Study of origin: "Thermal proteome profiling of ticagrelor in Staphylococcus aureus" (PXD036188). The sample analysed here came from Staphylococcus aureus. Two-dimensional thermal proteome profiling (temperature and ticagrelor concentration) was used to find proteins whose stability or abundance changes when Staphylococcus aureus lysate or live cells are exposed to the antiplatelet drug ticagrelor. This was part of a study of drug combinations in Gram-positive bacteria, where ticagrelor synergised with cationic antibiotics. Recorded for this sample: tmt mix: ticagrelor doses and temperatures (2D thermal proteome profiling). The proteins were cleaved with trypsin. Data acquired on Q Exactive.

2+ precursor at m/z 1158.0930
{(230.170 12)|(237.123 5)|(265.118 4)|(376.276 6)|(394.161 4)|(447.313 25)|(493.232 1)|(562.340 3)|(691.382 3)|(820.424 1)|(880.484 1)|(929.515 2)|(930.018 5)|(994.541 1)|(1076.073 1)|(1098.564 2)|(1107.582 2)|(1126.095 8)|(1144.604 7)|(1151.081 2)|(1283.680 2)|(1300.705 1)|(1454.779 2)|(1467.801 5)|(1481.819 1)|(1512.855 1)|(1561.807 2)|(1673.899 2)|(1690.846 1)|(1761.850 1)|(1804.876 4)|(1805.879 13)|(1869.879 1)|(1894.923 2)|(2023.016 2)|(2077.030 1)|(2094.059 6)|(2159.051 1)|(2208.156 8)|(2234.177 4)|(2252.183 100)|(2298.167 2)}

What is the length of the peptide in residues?
Length: 17 residues.

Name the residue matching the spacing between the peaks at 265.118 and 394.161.
Spacing 129.043 -> glutamate (E), residue mass 129.043.

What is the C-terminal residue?
Lysine (K).

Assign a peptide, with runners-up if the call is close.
{"TYEVM[Oxidation]YIVRPNIEEDAK[TMT6plex]": 0.99}

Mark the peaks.
447.313 y2 | 230.170 whole tag | 1126.095 precursor-CH4SO 2+ | 1144.604 y8 | 376.276 y1 | 237.123 a2 | 1804.876 b15-CH4SO | 394.161 b3 | 265.118 b2 | 691.382 y4 | 562.340 y3 | 1098.564 y16-H2O 2+ | 1283.680 y9-NH3 | 1107.582 b9-CH4SO | 820.424 y5 | 493.232 b4 | 1512.855 y11 | 1300.705 y9

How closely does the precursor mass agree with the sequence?
Error in ppm: -0.1 (calculated m/z 1158.0932).

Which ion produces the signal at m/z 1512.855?
Assignment for m/z 1512.855: y11, i.e. the last 11 residues (IVRPNIEEDAK), charge 1+.